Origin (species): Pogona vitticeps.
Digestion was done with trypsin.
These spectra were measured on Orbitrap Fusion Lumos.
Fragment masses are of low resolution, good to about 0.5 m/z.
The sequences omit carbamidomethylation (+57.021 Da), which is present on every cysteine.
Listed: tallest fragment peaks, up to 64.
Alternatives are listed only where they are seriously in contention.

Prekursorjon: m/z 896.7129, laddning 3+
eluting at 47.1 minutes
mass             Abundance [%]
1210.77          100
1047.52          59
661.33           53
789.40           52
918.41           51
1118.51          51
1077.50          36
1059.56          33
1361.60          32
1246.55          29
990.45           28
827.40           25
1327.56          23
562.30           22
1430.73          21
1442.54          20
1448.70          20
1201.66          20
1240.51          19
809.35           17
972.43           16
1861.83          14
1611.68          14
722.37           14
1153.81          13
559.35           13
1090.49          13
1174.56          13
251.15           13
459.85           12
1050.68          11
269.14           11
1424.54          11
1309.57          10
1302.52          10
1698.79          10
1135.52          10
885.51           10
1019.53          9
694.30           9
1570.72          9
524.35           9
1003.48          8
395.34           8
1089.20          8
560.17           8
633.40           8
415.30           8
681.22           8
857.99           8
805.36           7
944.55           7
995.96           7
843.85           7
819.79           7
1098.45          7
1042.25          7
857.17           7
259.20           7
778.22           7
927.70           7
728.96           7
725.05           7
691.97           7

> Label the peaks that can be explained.
251.15 = y2-H2O; 269.14 = y2; 395.34 = b6^2; 415.30 = b3; 459.85 = b7^2; 524.35 = b8^2; 562.30 = b4; 633.40 = a5; 661.33 = b5; 725.05 = b12^2; 789.40 = b6; 809.35 = y7-H2O; 827.40 = y7; 918.41 = b7; 972.43 = y8-H2O; 990.45 = y8; 1019.53 = a8; 1047.52 = b8; 1077.50 = y9; 1090.49 = a9; 1118.51 = b9; 1201.66 = b20-H2O^2; 1210.77 = b20^2; 1240.51 = y10; 1246.55 = b10; 1309.57 = y11-H2O; 1327.56 = y11; 1361.60 = b11; 1424.54 = y12-H2O; 1442.54 = y12; 1448.70 = b12; 1570.72 = y13; 1611.68 = b13; 1698.79 = b14; 1861.83 = b15

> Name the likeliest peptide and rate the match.
REEFVQEEAQDSYSYKEGEDYS
Confidence in the match: almost certain
Competing matches: none close

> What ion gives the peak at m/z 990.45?
Ion y8 is the peak at m/z 990.45: the last 8 residues (YKEGEDYS), charge 1+.

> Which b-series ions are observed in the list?
b3, b4, b5, b6, b7, b8, b9, b10, b11, b12, b13, b14, b15 and b20.